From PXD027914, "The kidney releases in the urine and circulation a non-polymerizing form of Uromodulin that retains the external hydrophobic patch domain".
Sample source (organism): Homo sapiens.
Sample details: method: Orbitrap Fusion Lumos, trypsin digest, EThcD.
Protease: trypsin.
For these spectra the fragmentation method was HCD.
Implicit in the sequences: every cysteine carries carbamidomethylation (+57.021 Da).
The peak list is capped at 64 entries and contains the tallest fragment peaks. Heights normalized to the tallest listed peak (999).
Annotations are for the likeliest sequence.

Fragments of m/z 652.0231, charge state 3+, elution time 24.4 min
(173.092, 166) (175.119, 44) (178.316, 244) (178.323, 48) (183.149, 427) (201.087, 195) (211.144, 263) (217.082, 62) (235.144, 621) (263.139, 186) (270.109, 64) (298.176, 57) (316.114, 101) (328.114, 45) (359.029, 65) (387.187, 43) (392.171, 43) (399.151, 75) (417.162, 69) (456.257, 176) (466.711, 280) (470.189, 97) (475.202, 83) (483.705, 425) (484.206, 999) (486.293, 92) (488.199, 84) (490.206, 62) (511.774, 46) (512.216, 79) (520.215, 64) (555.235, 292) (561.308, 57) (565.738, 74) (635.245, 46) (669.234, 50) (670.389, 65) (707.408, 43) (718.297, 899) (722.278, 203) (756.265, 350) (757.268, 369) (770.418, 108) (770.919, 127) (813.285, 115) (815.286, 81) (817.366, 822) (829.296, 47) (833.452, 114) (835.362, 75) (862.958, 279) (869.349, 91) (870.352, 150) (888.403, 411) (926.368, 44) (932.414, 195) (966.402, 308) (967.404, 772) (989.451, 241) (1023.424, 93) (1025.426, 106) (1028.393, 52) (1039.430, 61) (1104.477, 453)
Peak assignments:
* 175.119 = y1
* 456.257 = y4
* 511.774 = b9++
* 561.308 = b10++
* 670.389 = y6
* 770.418 = y13++
* 770.919 = y13++ isotope
* 833.452 = y7
* 862.958 = y15++
Possible peptides: {"TKGQPREPQVYTLPPSR": "90%"}
Modified residues: none
Theoretical neutral mass: 1953.0432 Da
Precursor mass error: +2.2 ppm
Bond coverage: 7 of 16
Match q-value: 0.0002
Neutral mass: 1953.047 Da
Order taken from the database: T1-K2, G3-Q4, P5-Q9, T12-L13, P14-S16